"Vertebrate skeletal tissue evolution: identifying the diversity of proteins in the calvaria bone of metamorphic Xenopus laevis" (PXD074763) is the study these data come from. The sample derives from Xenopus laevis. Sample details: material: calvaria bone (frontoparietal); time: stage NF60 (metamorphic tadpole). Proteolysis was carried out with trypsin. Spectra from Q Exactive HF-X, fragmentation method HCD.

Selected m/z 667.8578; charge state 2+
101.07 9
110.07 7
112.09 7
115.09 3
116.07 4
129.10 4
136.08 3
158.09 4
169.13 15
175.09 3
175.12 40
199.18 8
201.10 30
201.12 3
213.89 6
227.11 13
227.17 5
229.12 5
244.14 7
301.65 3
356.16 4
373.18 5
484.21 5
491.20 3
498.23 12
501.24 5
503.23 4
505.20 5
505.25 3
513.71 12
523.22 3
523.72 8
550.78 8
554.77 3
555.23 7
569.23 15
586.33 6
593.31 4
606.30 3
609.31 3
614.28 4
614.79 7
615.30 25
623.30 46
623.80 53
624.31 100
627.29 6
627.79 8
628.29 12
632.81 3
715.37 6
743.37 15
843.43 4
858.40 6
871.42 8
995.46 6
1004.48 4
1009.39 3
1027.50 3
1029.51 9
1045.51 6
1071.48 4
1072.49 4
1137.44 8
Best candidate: IIIHEQYFGSK
Certainty: 0.90
Modified residues: none; Chemical formula: C63H95N15O17; Calculated mass: 1333.7030 Da; Mass error: -1.5 ppm; Matched intensity: 10%; Precursor neutral mass: 1333.701 Da
Marked peaks: 858.40 is y7, 995.46 is y8 +H, 498.23 is y8^2+, 554.77 is y9^2+ +I, 227.17 is b2 +II, 129.10 is y1-H2O, 199.18 is a2, 101.07 is imm Q, 110.07 is imm H, 136.08 is imm Y